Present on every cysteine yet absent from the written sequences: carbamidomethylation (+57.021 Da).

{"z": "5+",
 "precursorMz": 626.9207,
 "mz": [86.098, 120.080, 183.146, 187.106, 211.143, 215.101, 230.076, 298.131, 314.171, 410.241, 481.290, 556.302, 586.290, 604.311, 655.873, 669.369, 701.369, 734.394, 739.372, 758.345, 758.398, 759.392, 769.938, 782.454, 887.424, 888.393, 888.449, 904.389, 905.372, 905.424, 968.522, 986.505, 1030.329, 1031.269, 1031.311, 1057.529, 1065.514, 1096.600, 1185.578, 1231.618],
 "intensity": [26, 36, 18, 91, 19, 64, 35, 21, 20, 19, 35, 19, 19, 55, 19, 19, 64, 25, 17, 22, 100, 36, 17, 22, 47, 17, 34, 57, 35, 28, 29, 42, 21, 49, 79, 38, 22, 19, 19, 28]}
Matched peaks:
604.311,y5
701.369,y6 +P
887.424,y8 +EG
986.505,y9 +V
1057.529,y10 +A
1185.578,y11 +Q
215.101,b2 +DV
314.171,b3 +V
1231.618,b11
586.290,y5-H2O
187.106,a2
410.241,int. PLAQ
86.098,Imm-L/I
120.080,Imm-F
Peptide candidates: {"DVVFNYLHATAFQGTPLAQAVEGPSENVR": "probable"}
Mods: none
Explained intensity: 41%
Bond coverage: 9 of 28
Source protein: Cytochrome b-c1 complex subunit 1, mitochondrial (UQCRC1, P31930)
Observed mass: 3129.567 Da
Order taken from the database: D1-V2, F4-A11, F12-A18, E22-G23, S25-R29

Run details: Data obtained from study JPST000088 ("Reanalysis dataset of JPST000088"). The biological source of the sample is Homo sapiens. The protease used was trypsin. The peptides were measured on TripleTOF 5600.